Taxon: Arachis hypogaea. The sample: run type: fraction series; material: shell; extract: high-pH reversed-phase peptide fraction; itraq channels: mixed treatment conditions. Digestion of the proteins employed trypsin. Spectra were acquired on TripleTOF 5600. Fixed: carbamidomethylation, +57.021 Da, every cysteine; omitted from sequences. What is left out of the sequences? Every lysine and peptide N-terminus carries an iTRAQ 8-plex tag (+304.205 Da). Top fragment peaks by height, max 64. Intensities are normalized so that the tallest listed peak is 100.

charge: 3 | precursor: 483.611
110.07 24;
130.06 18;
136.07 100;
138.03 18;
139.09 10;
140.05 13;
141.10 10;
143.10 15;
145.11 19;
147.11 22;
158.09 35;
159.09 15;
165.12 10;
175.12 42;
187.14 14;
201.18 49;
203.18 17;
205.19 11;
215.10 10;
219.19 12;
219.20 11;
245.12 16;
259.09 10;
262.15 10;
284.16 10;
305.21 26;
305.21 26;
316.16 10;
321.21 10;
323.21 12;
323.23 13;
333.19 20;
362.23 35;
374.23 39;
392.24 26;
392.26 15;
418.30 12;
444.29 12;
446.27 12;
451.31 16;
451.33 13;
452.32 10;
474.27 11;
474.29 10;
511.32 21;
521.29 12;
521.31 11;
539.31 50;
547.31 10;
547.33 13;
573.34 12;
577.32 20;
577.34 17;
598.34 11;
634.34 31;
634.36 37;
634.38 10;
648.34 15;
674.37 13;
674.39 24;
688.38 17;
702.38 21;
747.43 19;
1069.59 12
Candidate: SFYISTIASR 99%
Elemental formula: C59[13C]7H105N16[15N]O19
Matched intensity: 39%
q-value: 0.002
Protein match: Allene oxide synthase (Ahy_A10g046823, A0A445B0S3)
Neutral mass: 1447.811 Da
Matched peaks: immonium Y = 136.07 | y1-NH3 = 158.09 | y1 = 175.12 | y2-NH3 = 245.12 | y2 = 262.15 | whole tag = 305.21 | y3-NH3 = 316.16 | y3 = 333.19 | b1 = 392.24 | y4 = 446.27 | a2 = 511.32 | b2 = 539.31 | y6 = 634.36 | a3 = 674.39 | b3 = 702.38 | y7 = 747.43